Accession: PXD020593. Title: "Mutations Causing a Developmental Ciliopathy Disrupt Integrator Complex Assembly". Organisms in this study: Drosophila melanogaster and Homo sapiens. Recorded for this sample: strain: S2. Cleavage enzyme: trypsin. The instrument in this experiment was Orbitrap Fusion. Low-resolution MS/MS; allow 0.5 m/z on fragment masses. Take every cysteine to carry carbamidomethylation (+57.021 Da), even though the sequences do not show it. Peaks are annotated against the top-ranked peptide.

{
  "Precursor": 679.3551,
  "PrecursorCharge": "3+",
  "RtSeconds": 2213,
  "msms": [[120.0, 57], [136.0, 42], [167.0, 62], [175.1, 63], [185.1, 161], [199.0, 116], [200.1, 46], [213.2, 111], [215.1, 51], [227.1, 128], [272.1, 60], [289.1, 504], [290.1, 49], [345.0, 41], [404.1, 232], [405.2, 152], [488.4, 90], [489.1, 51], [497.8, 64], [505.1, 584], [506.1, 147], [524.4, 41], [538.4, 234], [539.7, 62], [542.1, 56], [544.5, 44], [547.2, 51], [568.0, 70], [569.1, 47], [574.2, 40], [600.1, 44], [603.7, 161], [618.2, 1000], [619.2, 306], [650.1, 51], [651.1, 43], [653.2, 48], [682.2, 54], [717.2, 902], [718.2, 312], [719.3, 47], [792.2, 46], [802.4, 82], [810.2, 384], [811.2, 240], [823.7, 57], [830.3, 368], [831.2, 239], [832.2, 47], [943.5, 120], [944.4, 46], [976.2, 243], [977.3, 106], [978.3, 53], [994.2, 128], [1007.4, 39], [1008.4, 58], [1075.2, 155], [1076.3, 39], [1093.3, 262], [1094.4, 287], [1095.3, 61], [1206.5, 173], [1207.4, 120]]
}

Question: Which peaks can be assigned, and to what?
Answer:
mz,ion
618.2,y6
717.2,y7
505.1,y5
289.1,y3
810.2,b6
830.3,y8
718.2,y7 iso1
619.2,y6 iso1
1093.3,b9
976.2,b8-H2O
811.2,b6 iso1
831.2,y8 iso1
538.4,b9-H2O++
404.1,y4
1206.5,b10
603.7,b10++
506.1,y5 iso1
994.2,b8
943.5,y9
1207.4,b10 iso1
977.3,b8-H2O iso1
568.0,b4
175.1,y1
272.1,y3-NH3
120.0,Imm-F
547.2,b9++
653.2,a5
792.2,b6-H2O
944.4,y9 iso1
600.1,y6-H2O
136.0,Imm-Y

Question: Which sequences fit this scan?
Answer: CPFYLEPSVIIVITDGGR
Probability correct: 99%

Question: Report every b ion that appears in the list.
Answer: b4, b6, b8, b9 and b10.